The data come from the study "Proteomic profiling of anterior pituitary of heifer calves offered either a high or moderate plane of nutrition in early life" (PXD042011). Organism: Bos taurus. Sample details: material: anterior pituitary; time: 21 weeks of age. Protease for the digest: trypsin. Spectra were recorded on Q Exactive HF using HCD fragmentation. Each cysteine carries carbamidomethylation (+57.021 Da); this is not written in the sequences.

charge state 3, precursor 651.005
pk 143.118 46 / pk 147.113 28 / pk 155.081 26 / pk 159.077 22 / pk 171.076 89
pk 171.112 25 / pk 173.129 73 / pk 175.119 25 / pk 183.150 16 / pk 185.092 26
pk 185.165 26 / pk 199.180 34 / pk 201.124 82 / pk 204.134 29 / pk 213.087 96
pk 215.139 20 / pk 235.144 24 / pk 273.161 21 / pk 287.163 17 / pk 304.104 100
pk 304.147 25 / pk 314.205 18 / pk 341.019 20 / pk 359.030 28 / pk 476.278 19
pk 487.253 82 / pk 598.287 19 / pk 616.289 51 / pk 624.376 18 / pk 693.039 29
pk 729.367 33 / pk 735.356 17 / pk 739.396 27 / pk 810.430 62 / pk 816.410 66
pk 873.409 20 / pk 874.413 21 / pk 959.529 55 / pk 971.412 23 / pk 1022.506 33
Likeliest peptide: GPKLDIDAPDISIEGPEGK - 99%
Molecular formula: C85H139N21O31; Calculated monoisotopic mass: 1949.9946 Da; Matched intensity: 33%; Bond coverage: 11 of 18; Source protein: AHNAK nucleoprotein (AHNAK, A0A3Q1NE82); Residues: 4165-4183; Observed mass: 1949.993 Da; Order not fixed by the main ion series: G1-P2, K3-I6, P9-D10, G15-E17
Fragment assignments: 147.113 y1, 204.134 y2, 487.253 y5, 616.289 y6, 729.367 y7, 816.410 y8, 155.081 b2, 624.376 b6, 739.396 b7, 810.430 b8, 1022.506 b10, 598.287 y6-H2O, 314.205 int. ISI